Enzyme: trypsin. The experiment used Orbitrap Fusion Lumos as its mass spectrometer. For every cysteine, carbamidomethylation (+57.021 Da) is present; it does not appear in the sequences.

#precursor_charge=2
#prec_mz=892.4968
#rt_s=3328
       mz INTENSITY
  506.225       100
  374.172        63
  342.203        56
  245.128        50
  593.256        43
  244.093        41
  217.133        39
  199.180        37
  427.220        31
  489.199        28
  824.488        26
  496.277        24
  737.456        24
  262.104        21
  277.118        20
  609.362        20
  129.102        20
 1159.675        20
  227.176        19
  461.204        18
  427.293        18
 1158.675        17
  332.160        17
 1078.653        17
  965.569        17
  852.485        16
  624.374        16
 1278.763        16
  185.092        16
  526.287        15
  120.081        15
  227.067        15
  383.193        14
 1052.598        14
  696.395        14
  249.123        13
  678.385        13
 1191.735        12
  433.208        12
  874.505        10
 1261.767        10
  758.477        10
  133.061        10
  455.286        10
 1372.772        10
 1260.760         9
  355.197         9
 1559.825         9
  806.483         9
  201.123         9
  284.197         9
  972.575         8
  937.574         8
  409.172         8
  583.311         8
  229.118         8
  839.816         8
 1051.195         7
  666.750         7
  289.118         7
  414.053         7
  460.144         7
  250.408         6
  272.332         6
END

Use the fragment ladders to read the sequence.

The precursor ion at m/z 892.4968 carries charge 2+, so its neutral mass is 1782.979 Da.

y ions: C-terminus first, starting mass water plus a proton (19.018):
y1 133.061: +114.043 = N
y2 262.104: +129.043 = E
y3 409.172: +147.068 = F
y4 506.225: +97.053 = P
y5 593.256: +87.031 = S
Delta (MH+ - last y): 1190.73 = an unassigned stretch

b series, N-terminal residue first, counted from a proton (1.007):
b2 227.176: +226.169 = a gap consistent with L/I + L/I
b3 342.203: +115.027 = D
b4 455.286: +113.083 = L/I
b(n) 852.485: +397.199 = an unassigned stretch
b(n) 965.569: +113.084 = L/I
b(n) 1078.653: +113.084 = L/I
b(n) 1191.735: +113.082 = L/I
b(n) 1278.763: +87.028 = S

Reading, N- to C-terminus: (226.169 Da)DL(397.199 Da)LLLSPFEN (unresolved stretches are given as masses). L is written for L/I.

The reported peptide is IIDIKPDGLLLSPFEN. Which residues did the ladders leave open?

The gap of 226.169 is II, calculated 226.168.
The gap of 397.199 is KPDG, calculated 397.196.
Peptide mass: 1782.977 Da (calculated).

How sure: near certain
Marked peaks: F immonium = 120.081; y(1)+ = 133.061; a(2)+ = 199.180; b(2)+ = 227.176; y(2)-H2O+ = 244.093; y(2)+ = 262.104; internal GLL = 284.197; internal SPF = 332.160; b(3)+ = 342.203; internal PFE = 374.172; internal PDGL = 383.193; y(3)+ = 409.172; a(4)+ = 427.293; b(4)+ = 455.286; internal SPFE = 461.204; y(4)-NH3+ = 489.199; internal PDGLL = 496.277; y(4)+ = 506.225; y(5)+ = 593.256; internal PDGLLL = 609.362; a(8)+ = 824.488; b(8)+ = 852.485; a(9)+ = 937.574; b(9)+ = 965.569; b(10)+ = 1078.653; b(11)+ = 1191.735; b(12)-H2O+ = 1260.760; b(12)-H2O+ M+1 = 1261.767; b(12)+ = 1278.763